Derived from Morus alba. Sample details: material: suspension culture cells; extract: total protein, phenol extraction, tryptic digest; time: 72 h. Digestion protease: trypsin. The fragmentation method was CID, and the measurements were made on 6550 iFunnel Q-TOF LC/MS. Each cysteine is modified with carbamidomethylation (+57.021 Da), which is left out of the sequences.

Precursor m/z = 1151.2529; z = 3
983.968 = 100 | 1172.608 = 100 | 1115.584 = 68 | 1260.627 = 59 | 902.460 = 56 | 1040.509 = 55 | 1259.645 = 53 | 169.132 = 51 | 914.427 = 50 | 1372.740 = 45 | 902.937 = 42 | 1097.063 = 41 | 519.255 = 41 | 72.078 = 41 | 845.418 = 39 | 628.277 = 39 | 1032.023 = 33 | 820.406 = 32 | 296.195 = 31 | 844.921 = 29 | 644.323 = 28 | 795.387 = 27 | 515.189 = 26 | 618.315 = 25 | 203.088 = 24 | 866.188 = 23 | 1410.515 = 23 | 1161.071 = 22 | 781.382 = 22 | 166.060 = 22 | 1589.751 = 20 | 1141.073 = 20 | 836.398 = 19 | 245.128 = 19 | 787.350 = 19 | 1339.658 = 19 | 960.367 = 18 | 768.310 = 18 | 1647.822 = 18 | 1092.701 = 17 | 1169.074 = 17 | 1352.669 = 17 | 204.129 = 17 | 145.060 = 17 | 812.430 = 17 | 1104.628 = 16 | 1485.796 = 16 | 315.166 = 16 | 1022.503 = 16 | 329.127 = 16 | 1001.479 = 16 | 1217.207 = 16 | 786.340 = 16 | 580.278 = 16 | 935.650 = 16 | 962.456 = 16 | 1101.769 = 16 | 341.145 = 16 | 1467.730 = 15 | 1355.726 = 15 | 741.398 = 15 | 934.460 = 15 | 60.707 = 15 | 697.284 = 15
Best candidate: [+27.9949]-HYADLSAKPFFNGLVDYIISGPVVAMVWEGK
ID confidence: toss-up, 50%
What each peak is: 145.06 internal-SG; 166.06 b1; 245.13 internal-PF; 296.20 internal-PVV; 315.17 y3-H2O; 329.13 b2; 515.19 b4; 519.26 y4; 618.32 y5; 628.28 b5; 644.32 b11-H2O(2+); 697.28 b6-H2O; 786.34 b7; 795.39 b14(2+); 820.41 y7; 836.40 b15-NH3(2+); 844.92 b15(2+); 845.42 b15(2+) M+1; 902.46 y8-NH3; 914.43 b8; 983.97 b17(2+); 1040.51 b18(2+); 1097.06 b19(2+); 1115.58 y10; 1169.07 b21(2+); 1172.61 y11; 1259.65 y12; 1355.73 y13-NH3; 1372.74 y13; 1485.80 y14; 1589.75 b14